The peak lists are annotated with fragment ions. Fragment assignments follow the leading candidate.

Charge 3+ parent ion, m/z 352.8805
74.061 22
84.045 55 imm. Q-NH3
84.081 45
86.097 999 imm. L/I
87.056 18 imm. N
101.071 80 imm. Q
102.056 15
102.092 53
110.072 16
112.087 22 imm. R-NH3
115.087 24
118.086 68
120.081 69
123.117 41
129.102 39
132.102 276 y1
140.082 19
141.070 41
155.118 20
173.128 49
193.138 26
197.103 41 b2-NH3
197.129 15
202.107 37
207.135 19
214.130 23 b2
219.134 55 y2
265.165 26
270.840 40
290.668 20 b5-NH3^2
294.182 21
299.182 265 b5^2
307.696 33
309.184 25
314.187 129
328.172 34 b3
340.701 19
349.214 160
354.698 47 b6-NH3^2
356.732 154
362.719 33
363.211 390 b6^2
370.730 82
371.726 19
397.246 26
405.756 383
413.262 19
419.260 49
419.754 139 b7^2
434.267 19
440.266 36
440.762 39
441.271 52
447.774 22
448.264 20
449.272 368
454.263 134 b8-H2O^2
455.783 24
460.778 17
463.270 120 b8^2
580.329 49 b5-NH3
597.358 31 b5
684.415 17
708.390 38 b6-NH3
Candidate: GRNIRQLSL (prob. 0.98)
Elemental formula: C44H81N17O13
Calculated monoisotopic mass: 1055.6200 Da
Error: -0.3 ppm
Explained intensity: 54%
Bond coverage: 6 of 8
Neutral mass: 1055.620 Da
Order not shown by the fragments: G1-R2, I4-R5

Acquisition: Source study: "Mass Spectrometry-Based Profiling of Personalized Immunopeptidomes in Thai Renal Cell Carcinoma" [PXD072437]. The sample was obtained from Homo sapiens. Sample conditions: material: kidney tumour tissue; clinical group: renal cell carcinoma; extract: HLA class I immunopeptides (W6/32 immunoprecipitation); fraction: 2. Protease treatment was omitted before the peptides were measured. Measurements were performed with Q Exactive HF as the instrument.